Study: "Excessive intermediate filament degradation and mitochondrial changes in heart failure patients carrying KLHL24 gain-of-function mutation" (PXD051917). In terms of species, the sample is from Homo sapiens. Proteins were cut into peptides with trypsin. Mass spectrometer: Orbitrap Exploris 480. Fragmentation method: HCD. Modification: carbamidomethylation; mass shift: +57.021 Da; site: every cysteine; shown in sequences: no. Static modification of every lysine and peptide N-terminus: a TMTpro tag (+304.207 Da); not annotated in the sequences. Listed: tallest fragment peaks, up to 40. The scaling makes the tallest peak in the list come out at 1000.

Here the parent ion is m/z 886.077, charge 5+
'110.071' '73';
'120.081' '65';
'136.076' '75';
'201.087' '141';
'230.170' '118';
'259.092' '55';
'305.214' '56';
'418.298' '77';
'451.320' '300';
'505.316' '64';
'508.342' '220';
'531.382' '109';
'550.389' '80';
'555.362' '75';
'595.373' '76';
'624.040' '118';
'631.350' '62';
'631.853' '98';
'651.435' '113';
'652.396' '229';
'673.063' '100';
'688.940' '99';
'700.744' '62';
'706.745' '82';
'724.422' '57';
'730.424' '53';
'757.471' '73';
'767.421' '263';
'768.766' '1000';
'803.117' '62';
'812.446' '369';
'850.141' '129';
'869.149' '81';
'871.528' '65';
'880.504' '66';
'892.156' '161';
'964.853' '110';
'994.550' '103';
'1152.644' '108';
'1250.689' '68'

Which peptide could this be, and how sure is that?
TIGTKPVAHIDQFTADMLGSAELAEEVNLNGSGK
Reliability: 98%

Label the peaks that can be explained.
768.766 b16^3
812.446 b17^3
451.320 y1
652.396 y4
508.342 y2
201.087 int AE
850.141 b18^3
624.040 b12^3
964.853 b22^3
1152.644 b16^2
673.063 b13^3
688.940 b8^2
706.745 b14^3
869.149 b19^3
595.373 y3
555.362 b5^2
757.471 b9^2
110.071 immonium H
120.081 immonium F
871.528 b11^2
505.316 b9^3
305.214 whole tag
259.092 int EE
730.424 b15^3

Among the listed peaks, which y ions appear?
y1, y2, y3 and y4.

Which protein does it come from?
T-complex protein 1 subunit delta (CCT4, P50991), residues 339 to 372.